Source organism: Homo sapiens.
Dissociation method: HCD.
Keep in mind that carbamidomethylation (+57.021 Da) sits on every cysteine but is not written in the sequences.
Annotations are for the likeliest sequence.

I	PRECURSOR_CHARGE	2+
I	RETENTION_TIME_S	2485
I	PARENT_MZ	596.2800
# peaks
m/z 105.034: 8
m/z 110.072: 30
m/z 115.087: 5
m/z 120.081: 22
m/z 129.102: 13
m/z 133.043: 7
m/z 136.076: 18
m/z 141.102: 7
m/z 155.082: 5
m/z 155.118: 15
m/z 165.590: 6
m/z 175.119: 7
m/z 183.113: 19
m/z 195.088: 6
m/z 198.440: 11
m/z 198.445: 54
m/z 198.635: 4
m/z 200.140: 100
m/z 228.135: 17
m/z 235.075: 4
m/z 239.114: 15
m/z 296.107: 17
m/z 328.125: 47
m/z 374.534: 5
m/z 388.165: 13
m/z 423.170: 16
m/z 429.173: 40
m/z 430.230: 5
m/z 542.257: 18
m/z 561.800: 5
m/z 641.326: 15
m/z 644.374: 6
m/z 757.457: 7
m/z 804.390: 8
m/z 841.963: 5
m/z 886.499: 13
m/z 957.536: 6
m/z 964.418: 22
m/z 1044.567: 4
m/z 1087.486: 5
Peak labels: a2 (200.140), y3 (328.125), y4 (429.173), H immonium (110.072), y8 (964.418), y5 (542.257), Y immonium (136.076), b2 (228.135), int CYV (423.170), int TH (239.114), y6 (641.326), b3 (388.165), y7 (804.390), C(cam) immonium (133.043), int HG (195.088)
Match: NICYVITHGD, 99%
Molecular formula: C51H78N14O17S; Monoisotopic mass: 1190.5390 Da; Source protein: Myosin regulatory light chain 11 (MYL11, Q96A32); Taxon: Homo sapiens; Precursor neutral mass: 1190.545 Da; Residues the ladder does not order: N1-I2, H8-D10